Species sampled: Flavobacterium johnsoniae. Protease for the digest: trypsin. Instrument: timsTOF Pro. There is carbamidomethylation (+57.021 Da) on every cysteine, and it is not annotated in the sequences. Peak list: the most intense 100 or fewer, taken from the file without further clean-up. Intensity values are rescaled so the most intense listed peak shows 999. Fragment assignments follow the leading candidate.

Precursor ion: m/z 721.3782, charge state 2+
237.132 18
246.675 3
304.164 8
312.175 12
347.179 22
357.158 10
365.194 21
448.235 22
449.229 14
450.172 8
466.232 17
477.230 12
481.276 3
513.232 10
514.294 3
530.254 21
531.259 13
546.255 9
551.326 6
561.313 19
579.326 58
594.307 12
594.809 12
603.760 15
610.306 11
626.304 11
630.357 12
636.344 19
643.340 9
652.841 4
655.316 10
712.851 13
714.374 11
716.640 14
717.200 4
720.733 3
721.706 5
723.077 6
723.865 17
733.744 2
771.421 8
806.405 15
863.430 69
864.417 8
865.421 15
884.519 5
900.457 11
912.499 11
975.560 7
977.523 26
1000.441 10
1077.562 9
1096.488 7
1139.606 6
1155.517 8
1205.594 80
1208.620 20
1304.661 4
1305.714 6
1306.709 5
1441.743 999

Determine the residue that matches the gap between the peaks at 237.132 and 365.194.
The distance between the peaks is 128.062, which fits the residue mass of glutamine (Q), 128.059.

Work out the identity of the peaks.
mz,ion
304.16,y2
530.25,y4
643.34,y5
806.41,y6
863.43,y7
1077.56,y9
1205.59,y10
1304.66,y11
652.84,y11++
237.13,b2
365.19,b3
466.23,b4
579.33,b5
636.34,b6
912.50,b8
513.23,y4-NH3
626.30,y5-NH3
594.31,y10-H2O++
594.81,y10-NH3++
347.18,b3-H2O
448.24,b4-H2O
561.31,b5-H2O
551.33,a5
712.85,parent-NH3++
1441.74,parent
531.26,y4 13C

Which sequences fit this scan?
HVQTIGYLPEER
How sure: 99%
Runners-up: none